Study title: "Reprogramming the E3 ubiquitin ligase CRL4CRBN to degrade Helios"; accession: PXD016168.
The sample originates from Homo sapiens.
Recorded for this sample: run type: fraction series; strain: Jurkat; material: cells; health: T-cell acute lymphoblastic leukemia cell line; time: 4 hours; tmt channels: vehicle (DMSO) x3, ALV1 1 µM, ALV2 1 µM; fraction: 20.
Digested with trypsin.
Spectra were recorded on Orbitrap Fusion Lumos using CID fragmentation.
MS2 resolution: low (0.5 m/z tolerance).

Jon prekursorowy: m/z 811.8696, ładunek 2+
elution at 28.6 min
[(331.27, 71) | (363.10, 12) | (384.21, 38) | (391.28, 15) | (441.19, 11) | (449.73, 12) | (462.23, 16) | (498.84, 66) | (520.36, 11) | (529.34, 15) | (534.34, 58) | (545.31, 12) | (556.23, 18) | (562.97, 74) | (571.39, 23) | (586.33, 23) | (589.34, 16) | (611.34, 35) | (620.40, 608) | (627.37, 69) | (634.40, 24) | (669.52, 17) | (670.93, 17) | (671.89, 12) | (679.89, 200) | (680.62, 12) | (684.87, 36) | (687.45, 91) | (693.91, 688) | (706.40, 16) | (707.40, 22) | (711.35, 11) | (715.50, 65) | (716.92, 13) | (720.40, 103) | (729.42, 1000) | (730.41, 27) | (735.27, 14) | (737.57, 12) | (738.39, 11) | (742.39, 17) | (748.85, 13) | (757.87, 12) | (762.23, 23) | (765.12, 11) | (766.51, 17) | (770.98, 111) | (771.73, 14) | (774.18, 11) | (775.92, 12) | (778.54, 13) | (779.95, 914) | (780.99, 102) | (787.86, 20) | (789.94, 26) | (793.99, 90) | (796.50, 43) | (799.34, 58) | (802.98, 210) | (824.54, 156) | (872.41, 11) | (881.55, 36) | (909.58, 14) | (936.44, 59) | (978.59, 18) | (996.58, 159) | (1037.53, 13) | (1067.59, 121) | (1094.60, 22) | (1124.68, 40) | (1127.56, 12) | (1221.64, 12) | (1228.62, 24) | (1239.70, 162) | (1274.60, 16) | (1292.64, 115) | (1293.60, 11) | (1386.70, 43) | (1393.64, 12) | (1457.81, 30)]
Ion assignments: 331.27 is b1, 384.21 is y3, 498.84 is b8^2, 534.34 is b9^2, 562.97 is b10^2, 586.33 is b4, 620.40 is b11^2, 627.37 is y6, 687.45 is b5, 693.91 is b12^2, 720.40 is b13-18^2, 729.42 is b13^2, 796.50 is a6, 799.34 is y8, 802.98 is prec-18^2, 824.54 is b6, 881.55 is b7, 936.44 is y9, 996.58 is b8, 1067.59 is b9, 1094.60 is y11, 1124.68 is b10, 1239.70 is b11, 1292.64 is y13, 1293.60 is y13 M+1, 1386.70 is b12, 1457.81 is b13
Possible identities:
1. [TMT6plex]-TPTGTHGDAGDFAM[Oxidation], confident
Modified residues: a TMT 6/10/11-plex tag on the N-terminus and oxidation on M14
Chemical formula: C65[13C]4H104N17[15N]O25S
Theoretical neutral mass: 1621.7245 Da
Mass error: +0.1 ppm
Bond coverage: 12 of 13
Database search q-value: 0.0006
Protein: DNA ligase 4 (LIG4, P49917)
Protein's organism: Homo sapiens
Measured neutral mass: 1621.725 Da
Cleavage: one end was not made by the enzyme
Order not shown by the fragments: P2-T3